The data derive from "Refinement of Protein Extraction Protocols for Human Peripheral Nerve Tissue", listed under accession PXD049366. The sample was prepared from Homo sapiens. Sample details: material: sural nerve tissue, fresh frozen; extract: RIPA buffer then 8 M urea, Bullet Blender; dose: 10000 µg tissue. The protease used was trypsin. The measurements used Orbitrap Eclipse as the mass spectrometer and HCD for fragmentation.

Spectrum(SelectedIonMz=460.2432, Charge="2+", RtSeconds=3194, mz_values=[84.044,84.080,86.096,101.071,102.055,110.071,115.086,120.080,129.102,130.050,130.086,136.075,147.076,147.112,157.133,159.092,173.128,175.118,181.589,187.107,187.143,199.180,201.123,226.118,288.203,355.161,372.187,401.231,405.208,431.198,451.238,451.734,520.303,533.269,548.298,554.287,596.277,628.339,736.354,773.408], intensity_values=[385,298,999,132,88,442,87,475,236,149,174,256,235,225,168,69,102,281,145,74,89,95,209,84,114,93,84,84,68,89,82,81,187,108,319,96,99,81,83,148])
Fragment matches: y1 +Q 147.076 | y3 +PQ 372.187 | b3 +RPF 401.231 | b4 +F 548.298 | b6 +PQ 773.408 | y1-NH3 130.050 | y3-NH3 355.161 | a4 520.303 | prec-H2O++ 451.238 | prec-NH3++ 451.734 | imm. Q-NH3 84.044 | imm. Q 101.071 | imm. F 120.080
Match: RPFFPQQ
Est. probability: 0.75
Neutral mass: 918.472 Da